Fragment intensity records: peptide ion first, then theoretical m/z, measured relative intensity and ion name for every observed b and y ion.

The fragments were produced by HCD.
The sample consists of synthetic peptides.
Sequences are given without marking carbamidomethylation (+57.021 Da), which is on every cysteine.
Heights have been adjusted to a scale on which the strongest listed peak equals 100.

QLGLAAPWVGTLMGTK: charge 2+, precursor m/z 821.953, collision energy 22
147.113|8 y(1)
242.150|11 b(2)
299.171|3 b(3)
412.255|13 b(4)
483.293|14 b(5)
545.292|6 y(10)++
554.330|33 b(6)
707.376|12 y(7)
1089.576|100 y(10)
1160.613|34 y(11)
1231.650|26 y(12)
1401.756|20 y(14)

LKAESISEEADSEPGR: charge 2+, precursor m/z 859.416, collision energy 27
242.186|43 b(2)
313.223|17 b(3)
329.193|56 y(3)
442.266|14 b(4)
529.298|21 b(5)
545.268|48 y(5)
729.414|19 b(7)
802.874|35 y(15)++
860.374|26 y(8)
987.499|14 b(9)
989.417|16 y(9)
1076.449|100 y(10)
1173.563|17 b(11)
1189.533|25 y(11)
1276.565|41 y(12)
1389.638|15 b(13)
1405.608|28 y(13)
1476.645|86 y(14)

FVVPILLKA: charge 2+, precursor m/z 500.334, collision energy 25
218.150|6 y(2)
247.144|91 b(2)
327.731|14 y(6)++
331.234|3 y(3)
346.213|20 b(3)
377.265|20 y(7)++
426.799|1 y(8)++
443.265|1 b(4)
444.318|3 y(4)
455.810|1 b(8)++
556.349|1 b(5)
557.402|2 y(5)
654.455|100 y(6)
669.433|1 b(6)
753.523|65 y(7)
782.517|2 b(7)
852.592|6 y(8)

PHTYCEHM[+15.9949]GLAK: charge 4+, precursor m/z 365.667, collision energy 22
147.113|20 y(1)
218.150|22 y(2)
235.119|68 b(2)
250.119|6 b(4)++
309.126|10 b(7)+++
330.134|6 b(5)++
336.167|25 b(3)
336.679|12 y(6)++
358.137|13 b(8)+++
388.255|16 y(4)
401.200|25 y(7)++
409.183|7 y(10)+++
481.215|100 y(8)++
499.230|13 b(4)
535.291|9 y(5)
562.747|8 y(9)++
565.213|36 b(9)++
621.755|13 b(10)++

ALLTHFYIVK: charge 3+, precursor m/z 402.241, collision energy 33
147.113|100 y(1)
185.128|34 b(2)
246.181|60 y(2)
359.265|13 y(3)
403.732|94 y(6)++
454.255|58 y(7)++
510.797|17 y(8)++
522.329|35 y(4)
567.340|4 y(9)++
669.397|64 y(5)
806.456|34 y(6)
846.451|3 b(7)
907.504|21 y(7)

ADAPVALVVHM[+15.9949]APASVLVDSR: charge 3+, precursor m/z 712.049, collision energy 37
175.119|10 y(1)
187.071|49 b(2)
258.108|14 b(3)
262.151|100 y(2)
355.161|7 b(4)
377.178|9 y(3)
454.230|5 b(5)
472.264|5 y(9)++
476.246|12 y(4)
525.267|2 b(6)
581.300|1 y(11)++
589.330|23 y(5)
596.313|3 b(12)++
638.351|1 b(7)
649.830|14 y(12)++
688.399|8 y(6)
699.364|5 y(13)++
737.419|1 b(8)
748.898|3 y(14)++
775.431|17 y(7)
805.440|3 y(15)++
840.959|9 y(16)++
846.468|9 y(8)
890.493|4 y(17)++
939.019|2 y(18)++
943.521|63 y(9)
974.538|2 y(19)++
1014.558|33 y(10)
1161.593|10 y(11)
1191.619|1 b(12)
1298.652|8 y(12)
1397.721|3 y(13)

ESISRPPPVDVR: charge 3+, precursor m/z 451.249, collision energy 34
175.119|13 y(1)
217.082|3 b(2)
274.187|100 y(2)
293.171|3 y(5)++
335.680|2 b(6)++
341.698|6 y(6)++
389.214|13 y(3)
390.224|5 y(7)++
468.275|3 y(8)++
488.283|7 y(4)
511.791|22 y(9)++
568.333|9 y(10)++
573.299|1 b(5)
585.336|32 y(5)
611.849|4 y(11)++
682.388|8 y(6)
779.441|12 y(7)